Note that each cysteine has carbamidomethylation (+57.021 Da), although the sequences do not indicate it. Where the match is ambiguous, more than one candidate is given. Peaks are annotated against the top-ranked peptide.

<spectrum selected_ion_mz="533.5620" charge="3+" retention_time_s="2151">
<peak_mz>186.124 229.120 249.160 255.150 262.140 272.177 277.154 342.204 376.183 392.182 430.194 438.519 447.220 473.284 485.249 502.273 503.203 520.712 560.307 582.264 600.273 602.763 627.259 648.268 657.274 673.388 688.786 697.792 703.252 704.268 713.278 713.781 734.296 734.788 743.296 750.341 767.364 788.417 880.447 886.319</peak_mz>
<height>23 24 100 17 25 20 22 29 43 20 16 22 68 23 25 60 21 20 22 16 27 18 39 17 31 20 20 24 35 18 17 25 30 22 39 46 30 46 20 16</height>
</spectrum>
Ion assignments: y4 at 502.273; y9²⁺ at 520.712; y11²⁺ at 657.274; y11³⁺ at 438.519; y13²⁺ at 743.296; y4-NH3 at 485.249; y11-H2O²⁺ at 648.268; y13-H2O²⁺ at 734.296; y13-NH3²⁺ at 734.788
First choice: IGDLCWAAGDQQAR, carrying a calcium ion in place of two protons (+37.947 Da) at an undetermined site
Reliability: 35%

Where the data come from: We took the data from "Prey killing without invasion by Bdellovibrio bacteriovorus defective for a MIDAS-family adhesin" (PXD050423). Sample conditions: organism: Escherichia coli prey with Bdellovibrio bacteriovorus predator; strain: B. bacteriovorus HD100 Δbd0875 on E. coli S17-1; material: empty bdelloplasts enriched by Percoll gradient; genotype: predator deletion of bd0875 (MIDAS adhesin). Cleavage enzyme: trypsin. The mass spectrometer used was Q Exactive, with HCD as the fragmentation method.